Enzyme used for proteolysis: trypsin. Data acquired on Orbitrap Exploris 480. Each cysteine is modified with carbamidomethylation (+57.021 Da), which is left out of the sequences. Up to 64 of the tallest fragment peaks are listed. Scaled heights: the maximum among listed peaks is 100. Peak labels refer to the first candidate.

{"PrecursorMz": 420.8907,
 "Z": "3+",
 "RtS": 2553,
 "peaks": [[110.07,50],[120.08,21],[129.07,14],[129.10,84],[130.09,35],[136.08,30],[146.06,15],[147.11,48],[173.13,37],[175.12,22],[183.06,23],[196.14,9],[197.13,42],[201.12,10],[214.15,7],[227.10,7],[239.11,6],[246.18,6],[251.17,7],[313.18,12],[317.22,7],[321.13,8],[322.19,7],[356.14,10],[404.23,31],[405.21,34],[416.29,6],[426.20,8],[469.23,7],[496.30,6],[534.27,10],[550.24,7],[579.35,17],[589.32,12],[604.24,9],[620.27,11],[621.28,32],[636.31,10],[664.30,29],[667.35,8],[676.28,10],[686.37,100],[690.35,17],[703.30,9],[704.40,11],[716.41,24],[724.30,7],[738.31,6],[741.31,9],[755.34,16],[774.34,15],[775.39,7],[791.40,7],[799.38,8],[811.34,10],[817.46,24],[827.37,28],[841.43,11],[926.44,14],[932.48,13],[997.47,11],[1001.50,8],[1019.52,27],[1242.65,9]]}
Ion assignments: y1 147.11 | y2 246.18 | y3 317.22 | y4 416.29 | y5 579.35 | y6 716.41 | y7 817.46 | y8 932.48 | y9 1019.52 | y1-H2O 129.10 | y1-NH3 130.09 | b4-H2O 426.20 | b6-H2O 664.30 | b7-H2O 827.37 | b8-H2O 926.44 | b9-H2O 997.47 | a2 214.15 | Imm-H 110.07 | Imm-Y 136.08
Leading candidate: QISDTHYVAVK
Confidence: 0.99
Elemental formula: C56H89N15O18
Monoisotopic mass: 1259.6510 Da
Explained intensity: 41%
Bond coverage: 9 of 10
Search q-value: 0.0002
Termini: one end was not made by the enzyme